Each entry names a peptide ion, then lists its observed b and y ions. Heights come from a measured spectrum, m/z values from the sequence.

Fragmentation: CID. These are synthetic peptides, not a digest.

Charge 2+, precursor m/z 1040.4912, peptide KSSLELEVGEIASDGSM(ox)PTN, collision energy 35
Ion at 303.166, int. 1 [b_3]
Ion at 331.161, int. 26 [y_3]
Ion at 416.250, int. 3 [b_4]
Ion at 478.197, int. 6 [y_4]
Ion at 545.293, int. 8 [b_5]
Ion at 565.229, int. 7 [y_5]
Ion at 593.322, int. 1 [b_11^2]
Ion at 622.250, int. 12 [y_6]
Ion at 658.377, int. 22 [b_6]
Ion at 672.356, int. 2 [b_13^2]
Ion at 737.277, int. 11 [y_7]
Ion at 758.380, int. 2 [b_15^2]
Ion at 787.420, int. 40 [b_7]
Ion at 801.896, int. 2 [b_16^2]
Ion at 824.309, int. 41 [y_8]
Ion at 875.414, int. 8 [b_17^2]
Ion at 886.488, int. 100 [b_8]
Ion at 895.346, int. 56 [y_9]
Ion at 923.941, int. 2 [b_18^2]
Ion at 943.509, int. 14 [b_9]
Ion at 974.464, int. 32 [b_19^2]
Ion at 1008.430, int. 78 [y_10]
Ion at 1072.552, int. 46 [b_10]
Ion at 1137.473, int. 7 [y_11]
Ion at 1185.636, int. 100 [b_11]
Ion at 1194.494, int. 64 [y_12]
Ion at 1256.673, int. 73 [b_12]
Ion at 1293.563, int. 29 [y_13]
Ion at 1343.705, int. 23 [b_13]
Ion at 1422.605, int. 16 [y_14]
Ion at 1458.732, int. 36 [b_14]
Ion at 1515.754, int. 6 [b_15]
Ion at 1535.689, int. 10 [y_15]
Ion at 1602.786, int. 14 [b_16]
Ion at 1664.732, int. 4 [y_16]
Ion at 1749.821, int. 88 [b_17]
Ion at 1777.816, int. 1 [y_17]
Ion at 1846.874, int. 1 [b_18]
Ion at 1864.848, int. 1 [y_18]
Ion at 1951.880, int. 1 [y_19]

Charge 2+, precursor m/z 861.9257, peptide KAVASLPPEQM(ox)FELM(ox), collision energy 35
Ion at 279.137, int. 2 [y_2]
Ion at 299.208, int. 1 [b_3]
Ion at 334.211, int. 1 [b_7^2]
Ion at 370.245, int. 2 [b_4]
Ion at 408.180, int. 1 [y_3]
Ion at 447.258, int. 1 [b_9^2]
Ion at 457.277, int. 2 [b_5]
Ion at 511.287, int. 1 [b_10^2]
Ion at 555.248, int. 1 [y_4]
Ion at 570.361, int. 64 [b_6]
Ion at 658.339, int. 1 [b_12^2]
Ion at 667.414, int. 3 [b_7]
Ion at 702.284, int. 2 [y_5]
Ion at 722.861, int. 2 [b_13^2]
Ion at 764.466, int. 1 [b_8]
Ion at 779.403, int. 11 [b_14^2]
Ion at 830.342, int. 7 [y_6]
Ion at 893.509, int. 4 [b_9]
Ion at 959.385, int. 1 [y_7]
Ion at 1021.568, int. 3 [b_10]
Ion at 1056.438, int. 3 [y_8]
Ion at 1153.490, int. 100 [y_9]
Ion at 1168.603, int. 3 [b_11]
Ion at 1266.574, int. 3 [y_10]
Ion at 1315.672, int. 2 [b_12]
Ion at 1353.606, int. 3 [y_11]
Ion at 1424.644, int. 3 [y_12]
Ion at 1444.714, int. 5 [b_13]
Ion at 1523.712, int. 1 [y_13]
Ion at 1557.798, int. 2 [b_14]

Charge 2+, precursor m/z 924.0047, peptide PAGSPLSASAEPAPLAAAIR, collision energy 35
Ion at 288.203, int. 1 [y_2]
Ion at 313.151, int. 4 [b_4]
Ion at 359.240, int. 2 [y_3]
Ion at 410.203, int. 2 [b_5]
Ion at 430.277, int. 3 [y_4]
Ion at 501.314, int. 3 [y_5]
Ion at 523.287, int. 7 [b_6]
Ion at 540.314, int. 2 [y_11^2]
Ion at 610.320, int. 5 [b_7]
Ion at 614.398, int. 2 [y_6]
Ion at 619.349, int. 1 [y_13^2]
Ion at 681.357, int. 7 [b_8]
Ion at 711.451, int. 17 [y_7]
Ion at 719.407, int. 2 [y_15^2]
Ion at 767.933, int. 43 [y_16^2]
Ion at 768.389, int. 43 [b_9]
Ion at 782.488, int. 10 [y_8]
Ion at 811.449, int. 7 [y_17^2]
Ion at 839.426, int. 13 [b_10]
Ion at 839.960, int. 13 [y_18^2]
Ion at 875.478, int. 4 [y_19^2]
Ion at 879.541, int. 100 [y_9]
Ion at 968.468, int. 21 [b_11]
Ion at 1008.584, int. 28 [y_10]
Ion at 1065.521, int. 2 [b_12]
Ion at 1079.621, int. 29 [y_11]
Ion at 1136.558, int. 6 [b_13]
Ion at 1166.653, int. 59 [y_12]
Ion at 1233.611, int. 2 [b_14]
Ion at 1237.690, int. 30 [y_13]
Ion at 1324.722, int. 24 [y_14]
Ion at 1346.695, int. 3 [b_15]
Ion at 1417.732, int. 3 [b_16]
Ion at 1437.806, int. 4 [y_15]
Ion at 1488.769, int. 2 [b_17]
Ion at 1534.859, int. 17 [y_16]
Ion at 1559.806, int. 2 [b_18]
Ion at 1621.891, int. 1 [y_17]
Ion at 1672.891, int. 4 [b_19]
Ion at 1678.912, int. 1 [y_18]

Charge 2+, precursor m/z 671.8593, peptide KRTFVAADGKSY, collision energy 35
Ion at 269.113, int. 3 [y_2]
Ion at 285.203, int. 2 [b_2]
Ion at 352.216, int. 1 [b_6^2]
Ion at 356.169, int. 1 [y_7^2]
Ion at 386.251, int. 1 [b_3]
Ion at 387.735, int. 1 [b_7^2]
Ion at 397.208, int. 2 [y_3]
Ion at 445.248, int. 11 [b_8^2]
Ion at 454.230, int. 24 [y_4]
Ion at 473.759, int. 2 [b_9^2]
Ion at 479.237, int. 1 [y_9^2]
Ion at 533.319, int. 4 [b_4]
Ion at 537.806, int. 100 [b_10^2]
Ion at 569.257, int. 5 [y_5]
Ion at 581.322, int. 40 [b_11^2]
Ion at 607.812, int. 7 [y_11^2]
Ion at 632.388, int. 16 [b_5]
Ion at 640.294, int. 6 [y_6]
Ion at 703.425, int. 14 [b_6]
Ion at 711.331, int. 6 [y_7]
Ion at 774.462, int. 22 [b_7]
Ion at 810.399, int. 1 [y_8]
Ion at 889.489, int. 76 [b_8]
Ion at 946.510, int. 28 [b_9]
Ion at 957.468, int. 1 [y_9]
Ion at 1058.515, int. 3 [y_10]
Ion at 1074.605, int. 8 [b_10]
Ion at 1161.637, int. 1 [b_11]
Ion at 1214.616, int. 1 [y_11]